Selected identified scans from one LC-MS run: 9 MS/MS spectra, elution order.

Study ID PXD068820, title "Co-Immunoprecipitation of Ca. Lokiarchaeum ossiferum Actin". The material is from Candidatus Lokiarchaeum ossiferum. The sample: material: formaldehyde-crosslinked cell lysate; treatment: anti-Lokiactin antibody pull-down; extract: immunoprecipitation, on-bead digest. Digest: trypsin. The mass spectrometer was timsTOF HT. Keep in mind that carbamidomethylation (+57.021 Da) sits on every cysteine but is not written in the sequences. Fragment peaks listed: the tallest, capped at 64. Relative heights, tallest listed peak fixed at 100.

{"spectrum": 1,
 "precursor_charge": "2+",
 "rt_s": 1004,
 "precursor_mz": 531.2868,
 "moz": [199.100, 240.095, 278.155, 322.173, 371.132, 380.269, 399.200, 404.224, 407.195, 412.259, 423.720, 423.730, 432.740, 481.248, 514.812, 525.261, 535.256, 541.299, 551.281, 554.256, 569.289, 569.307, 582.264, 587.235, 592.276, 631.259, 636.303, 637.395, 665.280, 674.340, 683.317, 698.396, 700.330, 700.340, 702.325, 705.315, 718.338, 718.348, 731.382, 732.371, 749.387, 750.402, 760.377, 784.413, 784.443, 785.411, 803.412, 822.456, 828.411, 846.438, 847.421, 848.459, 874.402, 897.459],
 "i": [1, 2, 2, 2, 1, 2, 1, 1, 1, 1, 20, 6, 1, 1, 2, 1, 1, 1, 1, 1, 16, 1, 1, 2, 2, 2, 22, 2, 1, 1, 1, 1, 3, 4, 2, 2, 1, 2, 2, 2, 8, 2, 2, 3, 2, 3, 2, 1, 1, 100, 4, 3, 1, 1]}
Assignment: SKPITQEMK
Conf.: 0.99
Modifications: none
Chemical formula: C45H80N12O15S
Protein: Tungsten-containing aldehyde ferredoxin oxidoreductase (NEF87_000081, A0ABY6HJT9)
Neutral mass: 1060.559 Da
Interpreted peaks: 278.155 y2, 407.195 y3, 423.720 y7 2+, 535.256 y4, 569.289 int. PITQE, 636.303 y5, 700.330 int. PITQEM, 731.382 y6-H2O, 732.371 y6-NH3, 749.387 y6, 784.413 b7, 846.438 y7, 897.459 b8-H2O

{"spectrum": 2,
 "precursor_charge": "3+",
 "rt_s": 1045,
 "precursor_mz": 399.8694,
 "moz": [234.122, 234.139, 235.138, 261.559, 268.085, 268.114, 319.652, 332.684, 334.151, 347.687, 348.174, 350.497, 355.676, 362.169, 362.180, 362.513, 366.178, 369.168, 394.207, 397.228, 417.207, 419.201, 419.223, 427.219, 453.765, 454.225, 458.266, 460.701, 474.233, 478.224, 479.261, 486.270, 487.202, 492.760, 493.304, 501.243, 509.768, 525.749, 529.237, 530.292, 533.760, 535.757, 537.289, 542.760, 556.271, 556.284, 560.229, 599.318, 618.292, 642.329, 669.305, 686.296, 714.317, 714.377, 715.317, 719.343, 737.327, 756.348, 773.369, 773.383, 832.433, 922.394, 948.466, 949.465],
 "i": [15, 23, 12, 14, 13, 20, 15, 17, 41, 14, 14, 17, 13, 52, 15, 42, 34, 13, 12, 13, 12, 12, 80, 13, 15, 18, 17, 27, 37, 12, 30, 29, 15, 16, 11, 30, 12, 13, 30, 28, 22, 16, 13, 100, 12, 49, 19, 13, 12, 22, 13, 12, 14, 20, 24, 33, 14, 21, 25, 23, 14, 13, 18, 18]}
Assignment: LHDLYHANSK
Conf.: 0.99
Modifications: none
Chemical formula: C53H80N16O16
Protein: Serine hydroxymethyltransferase (glyA, A0ABY6HW69)
Neutral mass: 1196.586 Da
Interpreted peaks: 362.180 y9 3+, 366.178 b3, 419.223 y4, 474.233 y8 2+, 479.261 b4, 529.237 int. HDLY, 533.760 y9-H2O 2+, 542.760 y9 2+, 556.284 y5, 642.329 b5, 719.343 y6, 832.433 y7

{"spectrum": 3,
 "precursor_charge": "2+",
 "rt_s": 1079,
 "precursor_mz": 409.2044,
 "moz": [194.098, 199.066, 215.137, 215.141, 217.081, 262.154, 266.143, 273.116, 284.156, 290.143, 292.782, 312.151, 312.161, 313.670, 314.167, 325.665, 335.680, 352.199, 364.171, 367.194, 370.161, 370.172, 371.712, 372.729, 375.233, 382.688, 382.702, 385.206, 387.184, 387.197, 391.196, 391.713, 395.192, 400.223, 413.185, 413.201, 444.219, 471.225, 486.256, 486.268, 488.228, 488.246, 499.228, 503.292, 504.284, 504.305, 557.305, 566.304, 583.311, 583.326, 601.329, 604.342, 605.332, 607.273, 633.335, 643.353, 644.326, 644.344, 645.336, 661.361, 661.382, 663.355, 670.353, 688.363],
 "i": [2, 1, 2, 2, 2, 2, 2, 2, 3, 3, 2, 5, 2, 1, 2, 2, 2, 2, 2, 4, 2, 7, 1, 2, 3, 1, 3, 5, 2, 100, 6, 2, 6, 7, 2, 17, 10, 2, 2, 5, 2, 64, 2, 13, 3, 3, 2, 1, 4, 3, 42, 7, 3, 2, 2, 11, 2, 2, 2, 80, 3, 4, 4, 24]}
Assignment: ESLTPDR
Conf.: 0.99
Modifications: none
Chemical formula: C33H56N10O14
Protein: Gelsolin-like domain-containing protein (NEF87_004609, A0ABY6HXS0)
Neutral mass: 816.394 Da
Interpreted peaks: 215.137 int. LT, 217.081 b2, 273.116 y2-NH3, 290.143 y2, 312.151 b3-H2O, 335.680 y6-H2O 2+, 370.172 y3-NH3, 387.197 y3, 413.201 b4-H2O, 471.225 y4-NH3, 488.246 y4, 583.326 y5-H2O, 601.329 y5, 670.353 y6-H2O, 688.363 y6

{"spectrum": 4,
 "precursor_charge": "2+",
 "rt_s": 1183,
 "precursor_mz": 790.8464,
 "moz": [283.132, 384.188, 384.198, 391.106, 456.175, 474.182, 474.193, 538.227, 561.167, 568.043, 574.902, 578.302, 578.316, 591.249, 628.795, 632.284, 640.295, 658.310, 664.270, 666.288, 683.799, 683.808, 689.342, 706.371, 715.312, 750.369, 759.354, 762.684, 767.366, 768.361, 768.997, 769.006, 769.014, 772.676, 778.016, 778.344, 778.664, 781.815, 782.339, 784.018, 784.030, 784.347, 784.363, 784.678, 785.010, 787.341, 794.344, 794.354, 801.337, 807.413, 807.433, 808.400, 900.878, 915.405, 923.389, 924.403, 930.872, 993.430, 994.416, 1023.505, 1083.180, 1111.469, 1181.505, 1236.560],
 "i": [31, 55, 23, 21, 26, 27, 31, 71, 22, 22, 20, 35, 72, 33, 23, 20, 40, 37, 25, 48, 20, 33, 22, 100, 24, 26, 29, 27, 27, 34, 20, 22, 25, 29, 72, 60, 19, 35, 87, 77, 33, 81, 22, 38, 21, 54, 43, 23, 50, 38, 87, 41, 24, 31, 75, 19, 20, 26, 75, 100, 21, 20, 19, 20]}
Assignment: SQEELAEQQSM[+15.9949]ER
Conf.: 0.99
Modifications: oxidation on M11
Chemical formula: C61H101N19O28S
Protein: Tetratricopeptide repeat protein (NEF87_004034, A0ABY6HYW2)
Neutral mass: 1579.678 Da
Interpreted peaks: 456.175 b4-H2O, 474.182 b4, 538.227 y4, 640.295 b6-H2O, 658.310 b6, 666.288 y5, 759.354 a7, 782.339 precursor-NH3 2+, 787.341 b7, 794.344 y6, 915.405 b8, 923.389 y7, 994.416 y8, 1236.560 y10
Probable second peptide in the scan: APNTPASGANGDGSM[+15.9949]SQTQSGSTVK, charge 3, m/z 789.35; its peaks: 384.188 b4, 578.316 y6, 706.371 y7, 767.366 b9

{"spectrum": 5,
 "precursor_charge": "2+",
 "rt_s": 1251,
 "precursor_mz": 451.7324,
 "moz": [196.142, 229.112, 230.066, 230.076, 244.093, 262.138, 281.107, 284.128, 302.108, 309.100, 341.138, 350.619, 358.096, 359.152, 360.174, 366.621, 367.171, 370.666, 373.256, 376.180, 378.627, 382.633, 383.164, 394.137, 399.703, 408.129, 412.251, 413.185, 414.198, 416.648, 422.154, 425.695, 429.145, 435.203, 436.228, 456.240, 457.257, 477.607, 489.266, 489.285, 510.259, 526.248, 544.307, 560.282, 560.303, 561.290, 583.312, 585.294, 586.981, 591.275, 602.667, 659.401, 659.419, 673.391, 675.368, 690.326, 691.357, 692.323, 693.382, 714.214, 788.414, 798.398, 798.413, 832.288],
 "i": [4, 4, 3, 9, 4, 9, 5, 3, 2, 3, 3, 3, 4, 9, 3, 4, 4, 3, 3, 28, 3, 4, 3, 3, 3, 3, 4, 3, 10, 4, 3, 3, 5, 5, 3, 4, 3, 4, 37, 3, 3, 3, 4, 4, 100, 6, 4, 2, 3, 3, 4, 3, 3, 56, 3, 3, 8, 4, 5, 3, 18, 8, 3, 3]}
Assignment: NDIAINDK
Conf.: 0.99
Modifications: none
Chemical formula: C37H63N11O15
Protein: dolichyl-phosphooligosaccharide-protein glycotransferase (NEF87_003538, A0ABY6HV96)
Neutral mass: 901.450 Da
Interpreted peaks: 230.076 b2, 262.138 y2, 359.152 y3-NH3, 376.180 y3, 412.251 int. IAIN, 414.198 b4, 489.266 y4, 510.259 b5-NH3, 560.303 y5, 673.391 y6, 788.414 y7

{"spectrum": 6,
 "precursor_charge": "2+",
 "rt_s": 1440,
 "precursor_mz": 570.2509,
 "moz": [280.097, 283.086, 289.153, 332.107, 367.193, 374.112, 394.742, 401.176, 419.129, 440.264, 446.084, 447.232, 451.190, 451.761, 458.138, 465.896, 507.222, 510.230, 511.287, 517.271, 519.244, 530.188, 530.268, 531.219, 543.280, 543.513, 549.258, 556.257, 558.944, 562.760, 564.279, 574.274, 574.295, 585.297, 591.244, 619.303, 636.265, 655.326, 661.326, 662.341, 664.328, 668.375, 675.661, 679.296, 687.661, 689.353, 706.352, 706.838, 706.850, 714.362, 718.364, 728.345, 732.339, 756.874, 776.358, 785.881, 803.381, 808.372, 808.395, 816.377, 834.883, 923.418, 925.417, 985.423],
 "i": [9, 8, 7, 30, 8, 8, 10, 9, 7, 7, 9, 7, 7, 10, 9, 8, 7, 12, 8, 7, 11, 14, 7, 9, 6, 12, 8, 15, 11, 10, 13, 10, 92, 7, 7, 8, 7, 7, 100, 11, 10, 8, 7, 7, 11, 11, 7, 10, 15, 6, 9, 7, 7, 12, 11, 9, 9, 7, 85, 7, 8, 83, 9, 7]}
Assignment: SEDFSGVENR
Conf.: 0.99
Modifications: none
Chemical formula: C46H70N14O20
Protein: Leucine--tRNA ligase (NEF87_001823, A0ABY6HPU6)
Neutral mass: 1138.487 Da
Interpreted peaks: 332.107 b3, 401.176 y3-NH3, 517.271 y4, 574.295 y5, 661.326 y6, 808.395 y7, 923.418 y8

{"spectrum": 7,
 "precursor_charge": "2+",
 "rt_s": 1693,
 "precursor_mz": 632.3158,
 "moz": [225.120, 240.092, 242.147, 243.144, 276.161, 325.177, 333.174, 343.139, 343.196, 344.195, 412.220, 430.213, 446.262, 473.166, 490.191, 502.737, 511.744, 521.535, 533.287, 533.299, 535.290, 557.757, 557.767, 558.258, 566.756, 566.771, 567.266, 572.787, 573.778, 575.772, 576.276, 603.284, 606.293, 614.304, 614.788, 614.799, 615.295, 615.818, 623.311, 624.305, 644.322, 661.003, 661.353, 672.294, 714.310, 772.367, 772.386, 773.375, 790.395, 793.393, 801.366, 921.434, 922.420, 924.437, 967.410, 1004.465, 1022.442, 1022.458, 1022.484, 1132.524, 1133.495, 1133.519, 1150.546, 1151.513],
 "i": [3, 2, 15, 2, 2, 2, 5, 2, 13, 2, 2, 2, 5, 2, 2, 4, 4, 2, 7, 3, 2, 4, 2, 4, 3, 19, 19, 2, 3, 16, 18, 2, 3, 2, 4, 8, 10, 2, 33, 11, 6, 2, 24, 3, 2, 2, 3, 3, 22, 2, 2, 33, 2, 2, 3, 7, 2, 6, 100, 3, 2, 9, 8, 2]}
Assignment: IQTMEQSLGEK
Conf.: 0.99
Modifications: none
Chemical formula: C52H90N14O20S
Protein: Chromosome partition protein Smc (NEF87_004941, A0ABY6HYP9)
Neutral mass: 1262.617 Da
Interpreted peaks: 225.120 b2-NH3, 242.147 b2, 333.174 y3, 343.196 b3, 446.262 y4, 502.737 y9-H2O 2+, 511.744 y9 2+, 533.299 y5, 566.771 y10-H2O 2+, 567.266 y10-NH3 2+, 575.772 y10 2+, 576.276 y10 2+ isotope, 603.284 b5, 623.311 precursor-H2O 2+, 644.322 y6-NH3, 661.353 y6, 714.310 b6-NH3, 772.386 y7-H2O, 773.375 y7-NH3, 790.395 y7, 921.434 y8, 1004.465 y9-H2O, 1022.484 y9, 1132.524 y10-H2O, 1133.519 y10-NH3, 1150.546 y10

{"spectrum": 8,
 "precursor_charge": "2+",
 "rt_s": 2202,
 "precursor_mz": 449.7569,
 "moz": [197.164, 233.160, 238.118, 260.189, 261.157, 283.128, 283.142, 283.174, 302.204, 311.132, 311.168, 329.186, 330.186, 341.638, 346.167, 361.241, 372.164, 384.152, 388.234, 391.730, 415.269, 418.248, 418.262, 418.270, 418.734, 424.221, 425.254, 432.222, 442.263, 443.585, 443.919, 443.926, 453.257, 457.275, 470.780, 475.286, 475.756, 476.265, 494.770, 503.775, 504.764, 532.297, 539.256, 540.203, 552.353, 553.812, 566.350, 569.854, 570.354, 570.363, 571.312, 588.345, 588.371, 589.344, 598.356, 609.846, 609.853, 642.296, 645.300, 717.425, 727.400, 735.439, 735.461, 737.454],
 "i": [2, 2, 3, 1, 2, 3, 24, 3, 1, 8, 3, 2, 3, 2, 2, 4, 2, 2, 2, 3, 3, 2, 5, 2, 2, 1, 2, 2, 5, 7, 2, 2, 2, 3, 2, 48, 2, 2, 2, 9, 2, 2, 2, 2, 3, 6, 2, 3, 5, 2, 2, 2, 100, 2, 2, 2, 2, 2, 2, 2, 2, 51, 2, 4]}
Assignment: YFIGGTIK
Conf.: 0.99
Modifications: none
Chemical formula: C44H67N9O11
Protein: Glutamine synthetase (NEF87_001499, A0ABY6HRL2)
Neutral mass: 897.499 Da
Interpreted peaks: 261.157 int. FI, 283.142 a2, 361.241 y3, 418.262 y4, 424.221 b3, 457.275 y5-H2O, 475.286 y5, 570.363 y6-H2O, 588.371 y6, 717.425 y7-H2O, 735.439 y7

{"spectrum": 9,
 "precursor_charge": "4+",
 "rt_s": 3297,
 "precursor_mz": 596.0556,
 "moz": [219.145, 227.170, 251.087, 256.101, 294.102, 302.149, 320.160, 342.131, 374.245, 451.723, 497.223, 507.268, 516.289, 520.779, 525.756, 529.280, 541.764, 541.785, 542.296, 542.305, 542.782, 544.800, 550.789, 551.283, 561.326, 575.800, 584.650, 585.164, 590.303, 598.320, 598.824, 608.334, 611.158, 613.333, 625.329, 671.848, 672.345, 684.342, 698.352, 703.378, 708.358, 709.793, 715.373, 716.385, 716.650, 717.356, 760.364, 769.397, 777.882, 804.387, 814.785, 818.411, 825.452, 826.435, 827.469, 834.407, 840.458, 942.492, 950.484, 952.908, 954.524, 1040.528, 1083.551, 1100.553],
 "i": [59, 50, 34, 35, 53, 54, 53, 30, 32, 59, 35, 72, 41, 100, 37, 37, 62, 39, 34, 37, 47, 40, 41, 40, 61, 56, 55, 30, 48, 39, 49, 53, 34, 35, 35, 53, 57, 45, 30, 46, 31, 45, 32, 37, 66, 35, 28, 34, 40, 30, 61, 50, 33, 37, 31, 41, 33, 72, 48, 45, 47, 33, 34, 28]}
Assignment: M[+15.9949]KPIHYNLSLEPDLTAFTFK
Conf.: 0.90
Modifications: oxidation on M1
Chemical formula: C111H169N25O31S
Protein: Aminopeptidase (NEF87_003171, A0ABY6HTP2)
Neutral mass: 2380.193 Da
Interpreted peaks: 302.149 int. TAF-H2O, 320.160 int. TAF, 342.131 int. EPD, 507.268 b8 2+, 541.785 b9-H2O 2+, 542.296 y4, 550.789 b9 2+, 575.800 y10-H2O 2+, 590.303 b15 3+, 598.320 b10-H2O 2+, 598.824 b10-H2O 2+ isotope, 613.333 y5, 671.848 b11 2+, 672.345 b11 2+ isotope, 777.882 b13 2+, 827.469 y7, 942.492 y8, 1100.553 b9